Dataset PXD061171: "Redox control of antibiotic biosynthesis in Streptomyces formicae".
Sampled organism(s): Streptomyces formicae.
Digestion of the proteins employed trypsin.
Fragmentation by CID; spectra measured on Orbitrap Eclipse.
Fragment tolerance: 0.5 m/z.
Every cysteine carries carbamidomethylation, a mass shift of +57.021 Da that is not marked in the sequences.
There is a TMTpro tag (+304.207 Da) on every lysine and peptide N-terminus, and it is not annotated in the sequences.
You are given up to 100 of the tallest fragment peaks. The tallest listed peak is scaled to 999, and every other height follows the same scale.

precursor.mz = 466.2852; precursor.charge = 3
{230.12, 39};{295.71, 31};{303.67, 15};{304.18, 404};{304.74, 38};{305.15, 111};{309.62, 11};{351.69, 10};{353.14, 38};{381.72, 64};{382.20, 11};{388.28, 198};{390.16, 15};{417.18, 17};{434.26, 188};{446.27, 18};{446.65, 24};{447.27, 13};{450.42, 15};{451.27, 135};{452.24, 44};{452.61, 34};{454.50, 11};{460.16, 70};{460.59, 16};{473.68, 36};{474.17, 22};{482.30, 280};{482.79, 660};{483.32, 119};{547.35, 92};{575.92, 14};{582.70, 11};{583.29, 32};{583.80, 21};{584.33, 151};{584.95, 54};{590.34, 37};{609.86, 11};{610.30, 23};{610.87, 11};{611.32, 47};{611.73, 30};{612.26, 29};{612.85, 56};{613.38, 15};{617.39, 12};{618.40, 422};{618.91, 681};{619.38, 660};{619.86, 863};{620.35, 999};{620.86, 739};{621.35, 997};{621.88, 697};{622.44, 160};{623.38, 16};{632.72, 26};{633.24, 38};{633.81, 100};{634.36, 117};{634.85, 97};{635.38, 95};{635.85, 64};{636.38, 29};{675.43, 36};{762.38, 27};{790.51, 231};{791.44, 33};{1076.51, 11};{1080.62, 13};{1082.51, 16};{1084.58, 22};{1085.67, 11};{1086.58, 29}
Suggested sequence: ELAGDRK 99%
PTMs: only the fixed ones
Elemental formula: C48[13C]14H107N13[15N]4O18
Mass error: +0.5 ppm
Matched intensity: 21%
Backbone bonds with an ion: 6 of 6
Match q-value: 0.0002
Taxon: Streptomyces formicae
Neutral mass: 1395.834 Da
Residues the ladder does not order: none
Explained peaks: y2^2 (304.18) | b1 (434.26) | y1 (451.27) | y1 M+1 (452.24) | y6^2 (482.79) | b2 (547.35) | b3 (618.40) | b4 (675.43) | b5 (790.51) | b5 M+1 (791.44)